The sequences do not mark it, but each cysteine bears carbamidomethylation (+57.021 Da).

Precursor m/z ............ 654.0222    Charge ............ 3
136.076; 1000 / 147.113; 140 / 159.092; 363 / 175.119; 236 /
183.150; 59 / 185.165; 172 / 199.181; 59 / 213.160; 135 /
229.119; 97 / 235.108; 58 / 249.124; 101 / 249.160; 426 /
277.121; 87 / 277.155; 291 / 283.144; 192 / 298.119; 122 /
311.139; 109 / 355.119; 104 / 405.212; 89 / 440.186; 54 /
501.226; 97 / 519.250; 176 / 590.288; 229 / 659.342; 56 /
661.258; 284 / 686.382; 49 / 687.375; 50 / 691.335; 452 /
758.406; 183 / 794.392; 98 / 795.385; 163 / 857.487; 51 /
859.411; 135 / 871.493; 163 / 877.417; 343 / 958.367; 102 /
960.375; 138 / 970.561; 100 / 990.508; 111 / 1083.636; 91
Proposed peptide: SSAGLDKVIVLWTANTER
Assignment confidence: 99%
Mods: none | Chemical formula: C86H142N24O28 | Error: +1.1 ppm | Share of listed intensity explained: 39% | Cleavages seen: 10 of 17 | From protein: Inositol-3-phosphate synthase 1 (Isyna1, Q9JHU9) | Residues: 216-233 | Precursor neutral mass: 1959.045 Da | Stretches of unproven order: S1-K7, T16-E17
Ion assignments: W immonium (159.092) | y1 (175.119) | y3 (405.212) | y4 (519.250) | y5 (590.288) | b7 (659.342) | y6 (691.335) | b8 (758.406) | y7-18 (859.411) | b9 (871.493) | y7 (877.417) | b10 (970.561) | y8 (990.508) | b11 (1083.636)

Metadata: organism=Mus musculus. Recorded for this sample: strain: GAN-KP gastric cancer cells; material: extracellular vesicles from conditioned medium. Enzymatic digestion was performed using trypsin. The mass spectrometer used for acquisition was Q Exactive.